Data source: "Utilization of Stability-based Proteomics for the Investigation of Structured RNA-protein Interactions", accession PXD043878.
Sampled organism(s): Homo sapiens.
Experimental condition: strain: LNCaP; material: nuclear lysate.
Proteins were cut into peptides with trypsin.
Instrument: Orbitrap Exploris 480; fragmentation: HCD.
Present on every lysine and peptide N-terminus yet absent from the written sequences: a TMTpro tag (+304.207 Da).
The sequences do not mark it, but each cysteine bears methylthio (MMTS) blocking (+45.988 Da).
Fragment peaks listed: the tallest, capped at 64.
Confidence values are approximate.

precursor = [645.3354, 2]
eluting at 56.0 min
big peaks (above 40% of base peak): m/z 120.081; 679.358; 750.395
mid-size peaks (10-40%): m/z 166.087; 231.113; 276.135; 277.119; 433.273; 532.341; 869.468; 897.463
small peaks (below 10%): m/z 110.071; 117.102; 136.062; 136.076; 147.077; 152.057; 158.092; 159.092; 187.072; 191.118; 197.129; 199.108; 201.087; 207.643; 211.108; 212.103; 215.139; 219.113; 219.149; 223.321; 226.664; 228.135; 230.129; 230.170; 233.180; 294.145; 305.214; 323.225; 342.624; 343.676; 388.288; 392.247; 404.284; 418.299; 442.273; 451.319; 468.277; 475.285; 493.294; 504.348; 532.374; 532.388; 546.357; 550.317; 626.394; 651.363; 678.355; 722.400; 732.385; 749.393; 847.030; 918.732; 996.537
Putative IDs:
- STGEAFVQF | 99%
Monoisotopic mass: 1288.6624 Da
Explained intensity: 75%
Cleavages seen: 8 of 8
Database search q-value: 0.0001
Stretches of unproven order: none
Peak annotations: 120.081: imm. F | 750.395: b5 | 679.358: b4 | 276.135: y2-H2O | 897.463: b6 | 277.119: y2-NH3 | 166.087: y1 | 869.468: a6 | 722.400: a5 | 392.247: b1 | 305.214: whole tag | 651.363: a4 | 550.317: b3 | 493.294: b2 | 228.135: internal VQ | 187.072: internal GE | 294.145: y2 | 732.385: b5-H2O | 475.285: b2-H2O | 996.537: b7 | 219.113: internal AF | 201.087: internal EA | 191.118: internal AF-CO